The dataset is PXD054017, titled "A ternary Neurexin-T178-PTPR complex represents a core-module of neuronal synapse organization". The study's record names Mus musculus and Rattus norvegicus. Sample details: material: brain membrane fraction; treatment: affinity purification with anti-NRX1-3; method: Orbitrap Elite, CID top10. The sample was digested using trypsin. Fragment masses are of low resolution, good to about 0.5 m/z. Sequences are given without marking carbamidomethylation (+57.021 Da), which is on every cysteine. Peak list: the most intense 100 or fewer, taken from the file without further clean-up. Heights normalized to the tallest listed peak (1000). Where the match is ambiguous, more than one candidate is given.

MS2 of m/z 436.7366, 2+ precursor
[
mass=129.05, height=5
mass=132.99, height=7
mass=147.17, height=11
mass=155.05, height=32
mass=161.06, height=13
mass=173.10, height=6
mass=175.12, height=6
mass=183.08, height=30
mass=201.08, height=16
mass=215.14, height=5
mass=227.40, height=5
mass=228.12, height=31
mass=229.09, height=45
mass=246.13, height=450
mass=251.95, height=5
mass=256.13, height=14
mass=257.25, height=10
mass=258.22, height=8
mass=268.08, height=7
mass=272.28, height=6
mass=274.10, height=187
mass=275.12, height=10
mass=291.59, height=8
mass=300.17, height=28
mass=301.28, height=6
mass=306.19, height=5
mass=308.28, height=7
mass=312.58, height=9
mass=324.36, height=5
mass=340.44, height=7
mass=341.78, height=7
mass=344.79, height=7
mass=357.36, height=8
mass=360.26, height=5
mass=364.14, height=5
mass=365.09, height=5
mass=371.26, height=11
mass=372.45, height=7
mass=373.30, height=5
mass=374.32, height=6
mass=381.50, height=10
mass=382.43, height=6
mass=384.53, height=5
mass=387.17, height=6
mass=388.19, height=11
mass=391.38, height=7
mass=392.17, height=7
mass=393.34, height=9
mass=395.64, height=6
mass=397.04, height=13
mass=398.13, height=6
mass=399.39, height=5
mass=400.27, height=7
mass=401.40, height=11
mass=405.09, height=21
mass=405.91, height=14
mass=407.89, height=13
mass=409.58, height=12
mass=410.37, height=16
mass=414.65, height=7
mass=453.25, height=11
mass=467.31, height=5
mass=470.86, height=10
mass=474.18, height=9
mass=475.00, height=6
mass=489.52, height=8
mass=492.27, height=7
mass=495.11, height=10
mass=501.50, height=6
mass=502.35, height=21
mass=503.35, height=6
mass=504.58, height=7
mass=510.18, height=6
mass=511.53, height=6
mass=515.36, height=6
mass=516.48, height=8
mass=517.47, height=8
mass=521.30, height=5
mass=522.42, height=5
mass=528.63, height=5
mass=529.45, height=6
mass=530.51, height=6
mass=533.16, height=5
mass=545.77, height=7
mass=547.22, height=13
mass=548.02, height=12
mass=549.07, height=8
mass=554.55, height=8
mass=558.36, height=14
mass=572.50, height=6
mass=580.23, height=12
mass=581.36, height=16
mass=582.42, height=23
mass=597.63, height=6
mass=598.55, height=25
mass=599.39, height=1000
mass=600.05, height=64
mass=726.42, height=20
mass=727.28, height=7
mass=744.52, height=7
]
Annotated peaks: 599.39 is y5, 246.13 is a2, 274.10 is b2, 300.17 is y5²⁺, 582.42 is y5-NH3, 502.35 is y4, 726.42 is b6, 727.28 is b6 M+1, 503.35 is y4 M+1
Ranked matches:
  CLPNLQK (confidence 99%)
Mods: only the fixed ones | Theoretical neutral mass: 871.4586 Da | Share of listed intensity explained: 65% | Backbone bonds with an ion: 3 of 6 | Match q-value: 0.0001 | Stretches of unproven order: C1-L2, N4-Q6